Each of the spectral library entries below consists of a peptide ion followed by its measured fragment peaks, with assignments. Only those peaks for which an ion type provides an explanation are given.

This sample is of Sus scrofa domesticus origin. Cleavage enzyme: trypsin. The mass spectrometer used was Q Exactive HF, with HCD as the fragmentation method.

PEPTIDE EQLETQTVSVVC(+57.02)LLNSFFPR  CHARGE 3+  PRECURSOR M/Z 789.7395
m/z 767.386 intensidad 100 (y6)
m/z 272.173 intensidad 89 (y2)
m/z 880.467 intensidad 71 (y7)
m/z 1153.579 intensidad 63 (y9)
m/z 1252.669 intensidad 59 (y10)
m/z 175.119 intensidad 44 (y1)
m/z 653.350 intensidad 39 (y5)
m/z 353.181 intensidad 39 (b3-H2O)
m/z 419.241 intensidad 39 (y3)
m/z 998.482 intensidad 36 (b9-H2O)
m/z 1438.746 intensidad 31 (y12)
m/z 566.308 intensidad 27 (y4)
m/z 830.394 intensidad 26 (b7)
m/z 240.097 intensidad 23 (b2-H2O)
m/z 255.143 intensidad 18 (y2-NH3)
Est. probability: 99%

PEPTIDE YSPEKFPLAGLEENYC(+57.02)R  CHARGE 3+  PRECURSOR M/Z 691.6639
m/z 870.341 intensidad 100 (y6)
m/z 1321.624 intensidad 85 (y11)
m/z 741.298 intensidad 81 (y5)
m/z 223.108 intensidad 75 (a2)
m/z 1040.447 intensidad 54 (y8)
m/z 612.256 intensidad 53 (y4)
m/z 1111.482 intensidad 46 (y9)
m/z 502.267 intensidad 39 (internal-PEKF)
m/z 251.103 intensidad 34 (b2)
m/z 175.119 intensidad 30 (y1)
m/z 335.150 intensidad 27 (y2)
m/z 143.118 intensidad 25 (internal-GL-CO)
m/z 355.197 intensidad 24 (internal-PEK)
m/z 227.103 intensidad 24 (internal-PE)
m/z 498.214 intensidad 23 (y3)
m/z 852.329 intensidad 19 (y6-H2O)
m/z 983.420 intensidad 16 (y7)
m/z 199.108 intensidad 15 (internal-PE-CO)
m/z 294.146 intensidad 15 (b5-H2O^2)
m/z 318.124 intensidad 14 (y2-NH3)
m/z 911.945 intensidad 14 (y15^2)
m/z 171.113 intensidad 13 (internal-GL)
m/z 1468.692 intensidad 13 (y12)
m/z 1090.557 intensidad 10 (b10)
m/z 183.149 intensidad 9 (internal-PL-CO)
m/z 211.144 intensidad 8 (internal-PL)
m/z 282.182 intensidad 8 (internal-PLA)
m/z 712.406 intensidad 8 (internal-PEKFPL)
Est. probability: 99%